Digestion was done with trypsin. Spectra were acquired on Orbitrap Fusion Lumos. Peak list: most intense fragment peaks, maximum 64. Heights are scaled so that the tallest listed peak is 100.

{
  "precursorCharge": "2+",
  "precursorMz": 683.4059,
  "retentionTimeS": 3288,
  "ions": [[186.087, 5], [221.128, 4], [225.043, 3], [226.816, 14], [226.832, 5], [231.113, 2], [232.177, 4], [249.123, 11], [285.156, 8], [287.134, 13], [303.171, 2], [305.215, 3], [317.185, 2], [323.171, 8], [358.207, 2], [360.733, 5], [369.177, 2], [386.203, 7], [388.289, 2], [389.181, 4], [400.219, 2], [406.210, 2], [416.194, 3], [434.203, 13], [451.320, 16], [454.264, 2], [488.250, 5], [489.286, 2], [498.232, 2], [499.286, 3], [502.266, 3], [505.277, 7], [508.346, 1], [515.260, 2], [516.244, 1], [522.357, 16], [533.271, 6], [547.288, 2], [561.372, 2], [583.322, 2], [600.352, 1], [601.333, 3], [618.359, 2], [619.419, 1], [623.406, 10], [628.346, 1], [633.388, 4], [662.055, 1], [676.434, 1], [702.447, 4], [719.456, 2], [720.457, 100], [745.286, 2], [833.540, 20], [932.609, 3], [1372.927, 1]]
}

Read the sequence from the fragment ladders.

Taking the precursor at m/z 683.4059 with its charge of 2+, we get a neutral mass of 1364.797 Da.

y ladder, read from the C-terminal end, beginning with water plus a proton (19.018):
y1 451.320: +432.302 = K(+304.21)
y2 522.357: +71.037 = A
y3 623.406: +101.049 = T
y4 720.457: +97.051 = P
y5 833.540: +113.083 = L/I
y6 932.609: +99.069 = V
From: last y ion; to: whole peptide (MH+); difference: 433.20 = residues not identified by this step

b ions read from the N-terminal end; the starting point is a proton (1.007):
b2 249.123: +248.116 = a gap consistent with F + T
b4 434.203: +185.080 = a gap consistent with A + N, or G + Q
b5 533.271: +99.068 = V

Result: [248.116 Da][185.080 Da]VLPTAK[TMTpro], incomplete where a mass is shown. Mass does not tell L from I, so L stands for either.

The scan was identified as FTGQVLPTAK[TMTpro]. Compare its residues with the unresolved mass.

FT weighs 248.116, for the gap of 248.116.
GQ weighs 185.080, for the gap of 185.080.
Calculated mass 1364.799 Da; observed 1364.797 Da.

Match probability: 99%
Ion assignments: 186.09 = int. GQ, 221.13 = a2, 231.11 = b2-H2O, 249.12 = b2, 285.16 = int. GQV, 287.13 = int. TGQ, 305.22 = whole tag, 386.20 = int. TGQV, 406.21 = a4, 416.19 = b4-H2O, 434.20 = b4, 451.32 = y1, 505.28 = a5, 515.26 = b5-H2O, 516.24 = b5-NH3, 522.36 = y2, 533.27 = b5, 623.41 = y3, 628.35 = b6-H2O, 702.45 = y4-H2O, 720.46 = y4, 833.54 = y5, 932.61 = y6